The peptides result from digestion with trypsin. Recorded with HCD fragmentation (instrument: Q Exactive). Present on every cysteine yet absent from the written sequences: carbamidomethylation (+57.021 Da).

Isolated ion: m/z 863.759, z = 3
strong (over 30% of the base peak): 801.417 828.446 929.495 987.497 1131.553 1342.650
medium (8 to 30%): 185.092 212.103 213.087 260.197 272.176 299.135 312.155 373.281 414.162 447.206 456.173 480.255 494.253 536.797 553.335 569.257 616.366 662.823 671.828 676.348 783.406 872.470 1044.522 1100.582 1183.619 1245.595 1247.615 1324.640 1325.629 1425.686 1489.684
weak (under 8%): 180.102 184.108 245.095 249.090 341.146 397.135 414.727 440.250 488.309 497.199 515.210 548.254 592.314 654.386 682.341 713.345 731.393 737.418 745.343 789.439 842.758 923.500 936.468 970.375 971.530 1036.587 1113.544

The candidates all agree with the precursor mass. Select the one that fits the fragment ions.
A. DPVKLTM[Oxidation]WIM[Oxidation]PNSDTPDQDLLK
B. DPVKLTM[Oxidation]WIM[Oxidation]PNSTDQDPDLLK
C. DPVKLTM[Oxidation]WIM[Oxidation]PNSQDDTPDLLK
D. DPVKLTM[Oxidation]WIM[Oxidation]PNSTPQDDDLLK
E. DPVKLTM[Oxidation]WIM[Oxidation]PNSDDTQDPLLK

A

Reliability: secure, 99%
Assigned peaks: 184.108 (PN-CO internal); 185.092 (a2); 212.103 (PN internal); 213.087 (b2); 245.095 (M[Oxidation]P internal); 249.090 (TM[Oxidation] internal); 260.197 (y2); 299.135 (PNS internal); 312.155 (b3); 341.146 (PDQ internal); 373.281 (y3); 414.162 (PNSD internal); 414.727 (y7++); 440.250 (b4); 447.206 (M[Oxidation]WI internal); 456.173 (PDQD internal); 488.309 (y4); 494.253 (b8++); 515.210 (PNSDT internal); 548.254 (LTM[Oxidation]W internal); 553.335 (b5); 569.257 (PDQDL internal); 616.366 (y5); 654.386 (b6); 662.823 (y12-H2O++); 671.828 (y12++); 682.341 (PDQDLL internal); 713.345 (y13-CH4SO++); 731.393 (y6); 737.418 (b7-CH4SO); 745.343 (y13++); 783.406 (b7-H2O); 801.417 (b7); 828.446 (y7); 923.500 (b8-CH4SO); 929.495 (y8); 987.497 (b8); 1036.587 (b9-CH4SO); 1044.522 (y9); 1100.582 (b9); 1113.544 (y10-H2O); 1131.553 (y10); 1183.619 (b10-CH4SO); 1245.595 (y11); 1247.615 (b10); 1324.640 (y12-H2O); 1325.629 (y12-NH3); 1342.650 (y12); 1425.686 (y13-CH4SO); 1489.684 (y13)